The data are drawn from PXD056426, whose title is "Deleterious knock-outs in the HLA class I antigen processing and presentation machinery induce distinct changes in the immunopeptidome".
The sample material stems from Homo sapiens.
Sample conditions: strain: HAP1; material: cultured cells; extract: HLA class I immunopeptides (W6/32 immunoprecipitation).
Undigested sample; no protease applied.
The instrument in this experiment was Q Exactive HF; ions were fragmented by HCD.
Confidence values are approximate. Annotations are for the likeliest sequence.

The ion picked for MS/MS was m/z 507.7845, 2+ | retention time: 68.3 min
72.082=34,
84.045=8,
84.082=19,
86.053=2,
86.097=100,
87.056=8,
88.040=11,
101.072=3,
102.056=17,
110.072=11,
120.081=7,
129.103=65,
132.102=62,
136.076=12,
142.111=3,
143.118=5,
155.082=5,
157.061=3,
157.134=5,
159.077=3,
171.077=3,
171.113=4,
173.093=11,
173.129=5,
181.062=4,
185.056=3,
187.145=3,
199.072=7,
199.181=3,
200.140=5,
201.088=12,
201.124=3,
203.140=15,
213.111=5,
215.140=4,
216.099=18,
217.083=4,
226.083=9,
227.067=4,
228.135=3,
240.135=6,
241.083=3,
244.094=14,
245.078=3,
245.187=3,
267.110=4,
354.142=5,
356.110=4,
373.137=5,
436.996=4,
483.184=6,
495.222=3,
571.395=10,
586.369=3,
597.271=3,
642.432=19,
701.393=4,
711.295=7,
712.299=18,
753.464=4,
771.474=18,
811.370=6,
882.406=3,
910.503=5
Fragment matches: 132.102 -> y1+ +L, 245.187 -> y2+ +L, 571.395 -> y5+ +GRL, 642.432 -> y6+ +A, 771.474 -> y7+ +E, 244.094 -> b2+ +NE, 373.137 -> b3+ +E, 753.464 -> y7-H2O+, 226.083 -> b2-H2O+, 227.067 -> b2-NH3+, 356.110 -> b3-NH3+, 483.184 -> b5-H2O+, 87.056 -> a1+, 216.099 -> a2+, 173.093 -> internal EA-CO, 201.088 -> internal EA, 84.045 -> E-H2O immonium, 86.097 -> L/I immonium, 102.056 -> E immonium
Match: NEEAGRLLL
Conf.: 0.99
Alternative assignments: none
PTMs: none
Chemical formula: C43H75N13O15
Monoisotopic mass: 1013.5506 Da
Error: +3.8 ppm
Explained intensity: 50%
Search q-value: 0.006
Source protein: Ubiquitin-conjugating enzyme E2 S (UBE2S, Q16763)
Protein's organism: Homo sapiens